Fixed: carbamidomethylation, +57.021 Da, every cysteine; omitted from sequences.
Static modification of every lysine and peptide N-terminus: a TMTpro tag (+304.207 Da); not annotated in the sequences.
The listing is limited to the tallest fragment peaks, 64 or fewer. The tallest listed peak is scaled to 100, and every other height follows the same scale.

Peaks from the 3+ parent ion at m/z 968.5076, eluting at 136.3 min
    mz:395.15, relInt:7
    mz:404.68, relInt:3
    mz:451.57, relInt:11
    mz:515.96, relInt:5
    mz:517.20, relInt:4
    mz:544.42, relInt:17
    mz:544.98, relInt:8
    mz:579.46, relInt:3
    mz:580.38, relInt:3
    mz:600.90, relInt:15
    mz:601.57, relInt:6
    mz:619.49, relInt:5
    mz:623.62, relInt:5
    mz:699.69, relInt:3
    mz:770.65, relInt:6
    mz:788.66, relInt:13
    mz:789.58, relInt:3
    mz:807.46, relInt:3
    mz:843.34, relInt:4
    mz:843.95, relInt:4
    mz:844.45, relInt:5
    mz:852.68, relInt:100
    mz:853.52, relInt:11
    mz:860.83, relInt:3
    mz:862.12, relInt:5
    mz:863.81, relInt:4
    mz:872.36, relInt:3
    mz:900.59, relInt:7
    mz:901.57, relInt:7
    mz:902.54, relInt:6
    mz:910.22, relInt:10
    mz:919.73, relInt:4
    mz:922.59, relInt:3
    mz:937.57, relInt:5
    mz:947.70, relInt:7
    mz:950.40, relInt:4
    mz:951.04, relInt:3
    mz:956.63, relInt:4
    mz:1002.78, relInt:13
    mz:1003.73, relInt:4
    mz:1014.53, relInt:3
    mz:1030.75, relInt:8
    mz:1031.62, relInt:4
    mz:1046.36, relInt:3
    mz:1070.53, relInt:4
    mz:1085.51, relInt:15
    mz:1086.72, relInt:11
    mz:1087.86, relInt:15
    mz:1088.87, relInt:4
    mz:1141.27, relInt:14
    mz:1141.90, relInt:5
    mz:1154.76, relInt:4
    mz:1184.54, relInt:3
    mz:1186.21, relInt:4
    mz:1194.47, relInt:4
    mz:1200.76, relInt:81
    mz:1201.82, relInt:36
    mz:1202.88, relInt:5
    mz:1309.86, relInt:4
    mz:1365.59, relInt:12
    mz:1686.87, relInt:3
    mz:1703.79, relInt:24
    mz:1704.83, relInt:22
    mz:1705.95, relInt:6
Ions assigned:
- y3, 395.15
- b6^2, 451.57
- b8^2, 544.42
- b9^2, 600.90
- b5, 788.66
- b5 iso1, 789.58
- y15^2, 852.68
- b15^2, 910.22
- y17^2, 937.57
- b17^2, 1002.78
- b7, 1030.75
- b7 iso1, 1031.62
- y9, 1085.51
- b8, 1087.86
- b8 iso1, 1088.87
- b19^2, 1141.27
- y10, 1184.54
- b9, 1200.76
- b9 iso1, 1201.82
- b23^2, 1365.59
- y15, 1703.79
- y15 iso1, 1704.83
Call: VLLSAIEGIPGSDYVNANYIDGYR
Match confidence: 99%
Alternatives: nothing close
Modified residues: only the fixed ones
Formula: C125[13C]7H204N30[15N]2O41
Precursor mass error: -0.9 ppm
Intensity explained: 68%
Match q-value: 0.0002
Precursor neutral mass: 2902.501 Da

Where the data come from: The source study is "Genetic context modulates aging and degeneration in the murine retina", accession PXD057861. The sample is from Mus musculus. Sample conditions: material: retina; mixed conditions: nine mouse strains at 4, 12 and 18 months, both sexes, plus pooled carrier channel. The peptides come from proteins digested with trypsin. Instrument: Orbitrap Eclipse; fragmentation: CID. The fragment scans are low resolution (about ±0.5 m/z).